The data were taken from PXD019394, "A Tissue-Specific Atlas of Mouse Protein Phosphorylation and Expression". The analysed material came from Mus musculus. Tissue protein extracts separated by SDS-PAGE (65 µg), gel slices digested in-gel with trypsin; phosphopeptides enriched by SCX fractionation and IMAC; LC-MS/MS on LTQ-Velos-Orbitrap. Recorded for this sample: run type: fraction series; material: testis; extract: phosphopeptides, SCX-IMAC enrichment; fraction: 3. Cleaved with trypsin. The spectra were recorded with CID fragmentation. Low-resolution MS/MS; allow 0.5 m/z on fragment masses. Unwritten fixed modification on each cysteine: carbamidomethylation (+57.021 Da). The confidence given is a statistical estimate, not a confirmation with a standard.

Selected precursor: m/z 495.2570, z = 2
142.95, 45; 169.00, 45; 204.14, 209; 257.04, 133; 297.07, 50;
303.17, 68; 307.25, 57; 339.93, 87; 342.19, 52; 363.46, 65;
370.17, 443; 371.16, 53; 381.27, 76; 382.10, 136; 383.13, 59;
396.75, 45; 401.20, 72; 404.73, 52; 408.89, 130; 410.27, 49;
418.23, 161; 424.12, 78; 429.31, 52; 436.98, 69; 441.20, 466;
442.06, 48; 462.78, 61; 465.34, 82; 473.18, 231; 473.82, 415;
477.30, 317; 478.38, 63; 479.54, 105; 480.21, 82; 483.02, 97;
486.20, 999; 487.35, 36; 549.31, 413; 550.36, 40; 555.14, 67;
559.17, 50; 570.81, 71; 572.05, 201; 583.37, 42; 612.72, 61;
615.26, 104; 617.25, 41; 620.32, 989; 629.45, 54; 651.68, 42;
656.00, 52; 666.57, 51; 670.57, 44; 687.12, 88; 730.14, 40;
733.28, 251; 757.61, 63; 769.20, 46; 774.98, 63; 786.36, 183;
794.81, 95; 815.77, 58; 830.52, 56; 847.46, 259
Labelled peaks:
* 204.14 = y2
* 257.04 = b2
* 303.17 = y3
* 342.19 = a3
* 370.17 = b3
* 371.16 = b3 M+1
* 401.20 = y4-NH3
* 418.23 = y4
* 441.20 = b4
* 442.06 = b4 M+1
* 486.20 = prec-H2O++
* 549.31 = y5
* 550.36 = y5 M+1
* 555.14 = b5-NH3
* 620.32 = y6
* 733.28 = y7
* 786.36 = b7
* 847.46 = y8
Peptide: [Carbamyl]-VNLAMDVGK, strong
Elemental formula: C41H72N12O14S | Theoretical neutral mass: 988.5012 Da | Mass error: -1.7 ppm | Explained intensity: 56% | Cleavages seen: 7 of 8 | Protein's organism: Mus musculus | Observed mass: 988.499 Da